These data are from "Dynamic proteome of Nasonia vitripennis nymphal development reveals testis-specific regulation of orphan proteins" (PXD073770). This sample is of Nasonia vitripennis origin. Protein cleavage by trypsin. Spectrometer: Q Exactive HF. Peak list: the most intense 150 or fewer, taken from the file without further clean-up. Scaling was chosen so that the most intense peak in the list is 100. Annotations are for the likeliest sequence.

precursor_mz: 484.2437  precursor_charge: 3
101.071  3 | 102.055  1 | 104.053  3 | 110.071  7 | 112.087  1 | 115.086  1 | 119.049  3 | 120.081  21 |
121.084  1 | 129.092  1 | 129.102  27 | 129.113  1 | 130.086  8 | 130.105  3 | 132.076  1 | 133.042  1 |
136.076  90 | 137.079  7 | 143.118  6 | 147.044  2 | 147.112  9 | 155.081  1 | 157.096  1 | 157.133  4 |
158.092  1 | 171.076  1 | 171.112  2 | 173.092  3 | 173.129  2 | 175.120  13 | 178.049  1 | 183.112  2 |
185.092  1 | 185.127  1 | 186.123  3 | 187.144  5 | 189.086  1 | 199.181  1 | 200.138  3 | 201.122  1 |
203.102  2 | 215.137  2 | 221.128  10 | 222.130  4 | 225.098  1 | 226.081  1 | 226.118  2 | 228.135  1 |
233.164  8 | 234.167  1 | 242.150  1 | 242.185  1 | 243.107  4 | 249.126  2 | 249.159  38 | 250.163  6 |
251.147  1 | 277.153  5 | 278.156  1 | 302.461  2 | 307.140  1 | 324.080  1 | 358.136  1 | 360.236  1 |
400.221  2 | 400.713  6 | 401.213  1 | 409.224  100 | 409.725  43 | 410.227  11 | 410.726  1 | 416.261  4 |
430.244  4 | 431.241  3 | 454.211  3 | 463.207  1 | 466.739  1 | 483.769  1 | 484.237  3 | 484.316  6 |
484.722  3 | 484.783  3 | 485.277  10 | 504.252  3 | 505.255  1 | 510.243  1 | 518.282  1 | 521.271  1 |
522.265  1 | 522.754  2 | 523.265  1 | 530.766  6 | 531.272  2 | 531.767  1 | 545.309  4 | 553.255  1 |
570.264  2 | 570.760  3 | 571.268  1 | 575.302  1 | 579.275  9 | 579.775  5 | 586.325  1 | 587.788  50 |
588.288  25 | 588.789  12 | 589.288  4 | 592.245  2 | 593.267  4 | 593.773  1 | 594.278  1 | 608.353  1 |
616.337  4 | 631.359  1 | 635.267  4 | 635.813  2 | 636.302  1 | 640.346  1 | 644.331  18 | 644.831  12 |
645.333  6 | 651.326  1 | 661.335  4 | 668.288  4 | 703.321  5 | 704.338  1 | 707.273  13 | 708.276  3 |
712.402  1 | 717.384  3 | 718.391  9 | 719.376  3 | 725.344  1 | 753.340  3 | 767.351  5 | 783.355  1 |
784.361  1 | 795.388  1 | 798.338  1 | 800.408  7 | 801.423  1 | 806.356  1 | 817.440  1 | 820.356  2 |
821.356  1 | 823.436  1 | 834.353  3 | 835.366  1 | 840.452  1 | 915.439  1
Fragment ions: 175.12 [y1 +R]; 817.44 [y6]; 409.22 [y6^2+]; 466.74 [y7^2+ +D]; 530.77 [y8^2+ +Q]; 587.79 [y9^2+ +N]; 644.33 [y10^2+ +L]; 277.15 [b2 +YL]; 158.09 [y1-NH3]; 575.30 [y4-NH3]; 800.41 [y6-NH3]; 400.71 [y6-NH3^2+]; 915.44 [y7-NH3]; 579.28 [y9-NH3^2+]; 635.81 [y10-NH3^2+]; 249.16 [a2]; 200.14 [int(LN-CO)]; 226.12 [int(PQ)]; 228.14 [int(LN)]; 243.11 [int(NQ)]; 358.14 [int(NQD)]; 101.07 [imm. Q]; 112.09 [imm. R-NH3]; 120.08 [imm. F]; 129.11 [imm. R]; 136.08 [imm. Y]; 121.08 [imm. F isotope]; 137.08 [imm. Y isotope]; 250.16 [a2 isotope]; 278.16 [b2 isotope]; 401.21 [y6-NH3^2+ isotope]; 409.73 [y6^2+ isotope]; 410.23 [y6^2+ 2nd isotope]; 410.73 [y6^2+ 3rd isotope]; 531.27 [y8^2+ isotope]; 579.78 [y9-NH3^2+ isotope]; 588.29 [y9^2+ isotope]; 588.79 [y9^2+ 2nd isotope]; 589.29 [y9^2+ 3rd isotope]; 644.83 [y10^2+ isotope]; 645.33 [y10^2+ 2nd isotope]
Match: YLNQDPQFNRR
Reliability: almost certain, 99%
Share of listed intensity explained: 63%
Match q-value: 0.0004
Residues whose order the peaks leave open: P6-R10